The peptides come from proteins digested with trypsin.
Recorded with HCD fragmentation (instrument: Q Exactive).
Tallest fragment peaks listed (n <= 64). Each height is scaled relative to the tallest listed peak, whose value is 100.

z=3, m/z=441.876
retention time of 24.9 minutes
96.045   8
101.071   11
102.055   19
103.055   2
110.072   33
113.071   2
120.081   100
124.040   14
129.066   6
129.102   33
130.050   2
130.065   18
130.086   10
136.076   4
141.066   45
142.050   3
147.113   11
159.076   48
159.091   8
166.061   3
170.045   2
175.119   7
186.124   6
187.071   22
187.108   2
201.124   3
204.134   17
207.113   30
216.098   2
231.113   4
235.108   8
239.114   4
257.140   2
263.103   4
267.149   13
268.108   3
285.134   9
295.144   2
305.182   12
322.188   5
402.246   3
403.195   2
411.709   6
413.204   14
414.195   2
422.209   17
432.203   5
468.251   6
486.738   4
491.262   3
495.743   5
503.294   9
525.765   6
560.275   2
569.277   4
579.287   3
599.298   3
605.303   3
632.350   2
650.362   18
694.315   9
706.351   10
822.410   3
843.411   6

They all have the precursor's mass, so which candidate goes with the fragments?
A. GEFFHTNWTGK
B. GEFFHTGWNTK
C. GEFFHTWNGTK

Choice A (GEFFHTNWTGK).

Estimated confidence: 99%
Peak annotations: imm. E (102.055), imm. H (110.072), imm. F (120.081), y1-H2O (129.102), y1-NH3 (130.086), y1 (147.113), a2 (159.076), imm. W (159.091), y2-H2O (186.124), b2 (187.071), y2-NH3 (187.108), y2 (204.134), internal-TN (216.098), internal-HT (239.114), internal-FH-CO (257.140), internal-FF-CO (267.149), internal-FH (285.134), internal-FF (295.144), y3 (305.182), y7-H2O++ (413.204), y7++ (422.209), internal-FFH (432.203), y8-H2O++ (486.738), y4 (491.262), y8++ (495.743), y9-H2O++ (560.275), y9++ (569.277), y5 (605.303), y6 (706.351), y7 (843.411)